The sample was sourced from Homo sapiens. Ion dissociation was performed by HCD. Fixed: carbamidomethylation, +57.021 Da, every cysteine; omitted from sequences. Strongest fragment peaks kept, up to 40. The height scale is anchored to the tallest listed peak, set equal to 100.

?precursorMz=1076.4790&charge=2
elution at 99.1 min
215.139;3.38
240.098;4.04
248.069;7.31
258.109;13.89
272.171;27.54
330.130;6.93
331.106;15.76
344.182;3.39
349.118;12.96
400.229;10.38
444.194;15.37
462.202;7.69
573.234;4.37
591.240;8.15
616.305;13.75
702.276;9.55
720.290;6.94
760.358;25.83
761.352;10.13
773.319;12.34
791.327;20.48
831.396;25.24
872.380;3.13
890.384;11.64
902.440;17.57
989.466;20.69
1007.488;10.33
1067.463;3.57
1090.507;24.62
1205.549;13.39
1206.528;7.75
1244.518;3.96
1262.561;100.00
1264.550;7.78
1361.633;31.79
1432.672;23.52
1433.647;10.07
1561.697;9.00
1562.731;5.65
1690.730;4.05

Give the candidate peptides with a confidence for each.
SCTLEEAVGDTSAAGSSEQPR, 0.99

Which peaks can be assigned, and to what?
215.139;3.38 internal TL
240.098;4.04 internal EQ-18
248.069;7.31 b(2)
258.109;13.89 internal EQ
272.171;27.54 y(2)
330.130;6.93 internal EEA
331.106;15.76 b(3)-18
344.182;3.39 internal TLE
349.118;12.96 b(3)
400.229;10.38 y(3)
444.194;15.37 b(4)-18
462.202;7.69 b(4)
573.234;4.37 b(5)-18
591.240;8.15 b(5)
616.305;13.75 y(5)
702.276;9.55 b(6)-18
720.290;6.94 b(6)
760.358;25.83 y(7)
761.352;10.13 unknown
773.319;12.34 b(7)-18
791.327;20.48 b(7)
831.396;25.24 y(8)
872.380;3.13 b(8)-18
890.384;11.64 b(8)
902.440;17.57 y(9)
989.466;20.69 y(10)
1007.488;10.33 unknown
1067.463;3.57 parent-18^2
1090.507;24.62 y(11)
1205.549;13.39 y(12)
1206.528;7.75 unknown
1244.518;3.96 unknown
1262.561;100.00 y(13)
1264.550;7.78 unknown
1361.633;31.79 y(14)
1432.672;23.52 y(15)
1433.647;10.07 unknown
1561.697;9.00 y(16)
1562.731;5.65 unknown
1690.730;4.05 y(17)

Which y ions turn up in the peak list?
y2, y3, y5, y7, y8, y9, y10, y11, y12, y13, y14, y15, y16 and y17.

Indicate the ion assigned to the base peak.
At m/z 1262.561 the ion is y(13), which denotes the last 13 residues (GDTSAAGSSEQPR), charge 1+.